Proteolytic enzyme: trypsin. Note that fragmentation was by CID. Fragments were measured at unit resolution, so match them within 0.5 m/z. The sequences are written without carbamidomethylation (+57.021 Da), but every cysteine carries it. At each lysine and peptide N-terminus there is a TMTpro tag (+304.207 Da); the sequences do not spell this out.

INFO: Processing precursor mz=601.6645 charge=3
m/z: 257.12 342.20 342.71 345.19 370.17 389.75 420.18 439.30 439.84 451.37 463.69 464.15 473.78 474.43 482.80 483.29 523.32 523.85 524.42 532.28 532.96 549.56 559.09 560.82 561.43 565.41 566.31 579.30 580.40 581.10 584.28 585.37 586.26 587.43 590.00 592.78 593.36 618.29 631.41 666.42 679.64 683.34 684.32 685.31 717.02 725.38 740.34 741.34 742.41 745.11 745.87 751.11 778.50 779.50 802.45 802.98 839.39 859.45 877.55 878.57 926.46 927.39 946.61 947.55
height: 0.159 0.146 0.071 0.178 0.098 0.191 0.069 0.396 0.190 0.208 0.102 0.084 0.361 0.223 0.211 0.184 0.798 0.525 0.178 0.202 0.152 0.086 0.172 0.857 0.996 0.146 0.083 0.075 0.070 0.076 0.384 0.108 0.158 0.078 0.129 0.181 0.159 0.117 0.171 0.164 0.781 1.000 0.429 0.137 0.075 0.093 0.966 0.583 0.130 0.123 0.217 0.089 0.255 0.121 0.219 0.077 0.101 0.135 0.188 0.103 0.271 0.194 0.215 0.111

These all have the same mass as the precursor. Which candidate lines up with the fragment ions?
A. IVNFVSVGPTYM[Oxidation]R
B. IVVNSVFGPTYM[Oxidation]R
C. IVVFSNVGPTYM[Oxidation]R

Answer: A (IVNFVSVGPTYM[Oxidation]R).

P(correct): 0.99
Annotation: 586.26 -> y4, 683.34 -> y5, 342.20 -> y5++, 740.34 -> y6, 839.39 -> y7, 420.18 -> y7++, 926.46 -> y8, 463.69 -> y8++, 631.41 -> b3, 778.50 -> b4, 877.55 -> b5, 439.30 -> b5++, 482.80 -> b6++, 532.28 -> b7++, 560.82 -> b8++, 946.61 -> b6-H2O, 473.78 -> b6-H2O++, 523.32 -> b7-H2O++, 587.43 -> y4 isotope, 684.32 -> y5 isotope, 741.34 -> y6 isotope, 779.50 -> b4 isotope, 878.57 -> b5 isotope, 927.39 -> y8 isotope, 947.55 -> b6-H2O isotope